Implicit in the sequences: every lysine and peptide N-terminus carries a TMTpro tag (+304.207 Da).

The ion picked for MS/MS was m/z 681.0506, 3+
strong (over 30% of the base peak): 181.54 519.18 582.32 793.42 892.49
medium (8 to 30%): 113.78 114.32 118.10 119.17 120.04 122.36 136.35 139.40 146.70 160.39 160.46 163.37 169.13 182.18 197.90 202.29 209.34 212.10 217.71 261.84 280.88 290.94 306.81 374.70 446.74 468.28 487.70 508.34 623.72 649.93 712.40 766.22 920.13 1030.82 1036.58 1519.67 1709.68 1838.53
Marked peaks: {"y2 +GK": 508.34, "y4 +CT": 712.40, "y7 +PVQ": 1036.58, "b1 +Y": 468.28, "b2 +N": 582.32, "b4 +PN": 793.42, "b5 +V": 892.49}
Assignment: YNPNVLPVQCTGK
Assignment confidence: 99%
PTMs: only the fixed ones
Theoretical neutral mass: 2040.1323 Da
Explained intensity: 29%
Cleavages seen: 7 of 12
Protein match: Sodium/potassium-transporting ATPase subunit beta-1 (Atp1b1, P14094)
Observed mass: 2040.130 Da

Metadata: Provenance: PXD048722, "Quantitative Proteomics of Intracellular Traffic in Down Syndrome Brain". Derived from Mus musculus. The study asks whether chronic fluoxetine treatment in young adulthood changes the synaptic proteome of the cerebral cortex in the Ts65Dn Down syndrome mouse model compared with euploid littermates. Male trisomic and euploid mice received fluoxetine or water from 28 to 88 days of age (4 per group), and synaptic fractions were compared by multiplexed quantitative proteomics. Sample details: strain: Ts65Dn x B6C3F1 offspring; material: cerebral cortex synaptic fraction; extract: Triton-insoluble synaptic fraction. Peptides were generated by digestion with trypsin. Data were collected on Orbitrap Fusion.